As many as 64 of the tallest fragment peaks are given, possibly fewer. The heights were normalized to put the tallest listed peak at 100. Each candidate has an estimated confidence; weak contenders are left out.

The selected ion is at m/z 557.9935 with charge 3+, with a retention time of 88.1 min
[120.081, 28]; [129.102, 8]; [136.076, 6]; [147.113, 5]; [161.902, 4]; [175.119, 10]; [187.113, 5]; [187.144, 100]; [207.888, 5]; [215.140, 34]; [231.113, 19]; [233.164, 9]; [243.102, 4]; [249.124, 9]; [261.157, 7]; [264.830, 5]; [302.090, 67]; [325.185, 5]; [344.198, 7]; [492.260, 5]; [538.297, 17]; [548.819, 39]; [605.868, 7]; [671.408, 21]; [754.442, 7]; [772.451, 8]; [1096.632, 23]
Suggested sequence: TLFTLPAGVTPGKLEK - fairly high
Elemental formula: C78H130N18O22; Error: -1.2 ppm; Explained intensity: 71%; Source protein: CBS domain-containing protein (BSQ49_02560, A0A3Q8CX49); Protein's organism: Liquorilactobacillus hordei; Neutral mass: 1670.959 Da; Order not fixed by the main ion series: T1-L2, F3-L5, P6-V9, P11-E15
Peak assignments:
[120.081, 28] immonium F; [129.102, 8] y(1)-H2O; [136.076, 6] n/a; [147.113, 5] y(1); [161.902, 4] n/a; [175.119, 10] n/a; [187.113, 5] n/a; [187.144, 100] a(2); [207.888, 5] n/a; [215.140, 34] b(2); [231.113, 19] internal-FT-H2O; [233.164, 9] internal-LF-CO; [243.102, 4] n/a; [249.124, 9] internal-FT; [261.157, 7] internal-LF; [264.830, 5] n/a; [302.090, 67] n/a; [325.185, 5] internal-PAGV; [344.198, 7] b(3)-H2O; [492.260, 5] n/a; [538.297, 17] n/a; [548.819, 39] y(11)(2+); [605.868, 7] n/a; [671.408, 21] y(6); [754.442, 7] y(7)-H2O; [772.451, 8] y(7); [1096.632, 23] y(11)

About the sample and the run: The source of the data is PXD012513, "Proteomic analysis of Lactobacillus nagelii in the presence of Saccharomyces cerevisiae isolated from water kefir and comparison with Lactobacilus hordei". The proteins underwent trypsin digestion. Note that the data were acquired on Q Exactive HF with HCD fragmentation.